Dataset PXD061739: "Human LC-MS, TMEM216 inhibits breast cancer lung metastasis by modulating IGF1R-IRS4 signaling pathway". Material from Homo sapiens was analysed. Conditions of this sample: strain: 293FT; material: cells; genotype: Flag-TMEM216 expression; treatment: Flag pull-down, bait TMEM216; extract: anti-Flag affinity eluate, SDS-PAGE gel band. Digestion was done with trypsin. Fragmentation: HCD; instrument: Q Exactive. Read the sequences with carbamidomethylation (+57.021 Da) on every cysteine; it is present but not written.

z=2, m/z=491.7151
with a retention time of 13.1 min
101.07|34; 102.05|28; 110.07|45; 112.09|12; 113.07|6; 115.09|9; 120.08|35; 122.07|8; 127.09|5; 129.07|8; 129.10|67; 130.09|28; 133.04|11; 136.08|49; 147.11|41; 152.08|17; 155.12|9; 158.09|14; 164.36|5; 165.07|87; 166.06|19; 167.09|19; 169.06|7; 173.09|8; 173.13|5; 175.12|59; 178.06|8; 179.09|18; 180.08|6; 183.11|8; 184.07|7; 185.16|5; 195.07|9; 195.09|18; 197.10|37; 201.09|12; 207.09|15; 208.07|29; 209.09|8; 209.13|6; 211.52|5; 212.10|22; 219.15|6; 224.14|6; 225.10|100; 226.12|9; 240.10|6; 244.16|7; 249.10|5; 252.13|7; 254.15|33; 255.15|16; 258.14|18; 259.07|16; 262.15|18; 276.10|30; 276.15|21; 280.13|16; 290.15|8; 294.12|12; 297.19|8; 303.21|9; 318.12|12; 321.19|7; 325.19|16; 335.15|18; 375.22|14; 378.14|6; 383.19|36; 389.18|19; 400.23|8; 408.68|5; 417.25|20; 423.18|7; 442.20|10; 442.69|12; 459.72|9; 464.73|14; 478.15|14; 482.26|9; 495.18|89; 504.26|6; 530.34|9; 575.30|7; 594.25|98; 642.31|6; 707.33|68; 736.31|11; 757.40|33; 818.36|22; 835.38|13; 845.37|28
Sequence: M[Oxidation]QLVCCR
Certainty: 0.99
Runners-up: none
Mods: oxidation on M1
Mass error: -3.8 ppm
Intensity explained: 32%
Source protein: DNA-dependent protein kinase catalytic subunit (PRKDC, P78527)
Taxon: Homo sapiens
Order taken from the database: none
Annotated peaks: 101.07 imm(Q); 112.09 imm(R-NH3); 133.04 imm(C(cam)); 158.09 y1-NH3; 175.12 y1; 212.10 b2-CH4SO; 259.07 b2-NH3; 276.10 b2; 318.12 y2-NH3; 325.19 b3-CH4SO; 335.15 y2; 389.18 b3; 459.72 precursor-CH4SO^2; 478.15 y3-NH3; 495.18 y3; 594.25 y4; 707.33 y5; 818.36 y6-NH3; 835.38 y6